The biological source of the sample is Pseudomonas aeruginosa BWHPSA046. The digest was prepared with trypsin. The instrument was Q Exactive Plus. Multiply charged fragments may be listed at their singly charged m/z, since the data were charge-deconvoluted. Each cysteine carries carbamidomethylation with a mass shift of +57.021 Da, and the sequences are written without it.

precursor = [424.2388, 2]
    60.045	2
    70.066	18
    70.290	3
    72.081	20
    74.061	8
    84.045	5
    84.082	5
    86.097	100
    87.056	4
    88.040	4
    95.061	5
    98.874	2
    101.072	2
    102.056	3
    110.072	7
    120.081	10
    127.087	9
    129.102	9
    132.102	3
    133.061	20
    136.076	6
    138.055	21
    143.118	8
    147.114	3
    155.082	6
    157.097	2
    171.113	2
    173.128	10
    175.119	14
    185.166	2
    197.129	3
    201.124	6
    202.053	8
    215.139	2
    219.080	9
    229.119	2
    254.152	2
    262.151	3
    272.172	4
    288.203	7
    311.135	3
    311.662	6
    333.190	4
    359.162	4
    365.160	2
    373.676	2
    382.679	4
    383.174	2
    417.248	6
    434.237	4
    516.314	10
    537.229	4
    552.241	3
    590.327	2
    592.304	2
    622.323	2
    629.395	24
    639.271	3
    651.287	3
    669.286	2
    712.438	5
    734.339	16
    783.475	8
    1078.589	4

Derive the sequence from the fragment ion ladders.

The precursor at m/z 424.2388, charge 2+, has a neutral mass of 846.463 Da.

y ladder, read from the C-terminal end, beginning with water plus a proton (19.018):
y1 175.119: +156.101 = R
y2 288.203: +113.084 = L/I
y3 417.248: +129.045 = E
y4 516.314: +99.066 = V
y5 629.395: +113.081 = L/I
Interval from the last y ion to the full peptide (MH+): 218.08 = a gap consistent with A + M(+15.99), or M + S

These singly charged ions give only part of the sequence: (218.08 Da)LVELR. L stands for leucine or isoleucine, which have the same mass.

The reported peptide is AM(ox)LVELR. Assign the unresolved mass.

AM(ox) weighs 218.073, for the gap of 218.08.
Total: 846.463 Da calculated, 846.463 Da from the precursor.

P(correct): 99%
Assignments:
immonium L/I: 86.097
y5: 629.395
immonium V: 72.081
y1: 175.119
y4: 516.314
b2: 219.080
y2: 288.203
b2-CH4SO: 155.082
y3: 417.248
y6-CH4SO: 712.438
immonium E-H2O: 84.045
immonium E: 102.056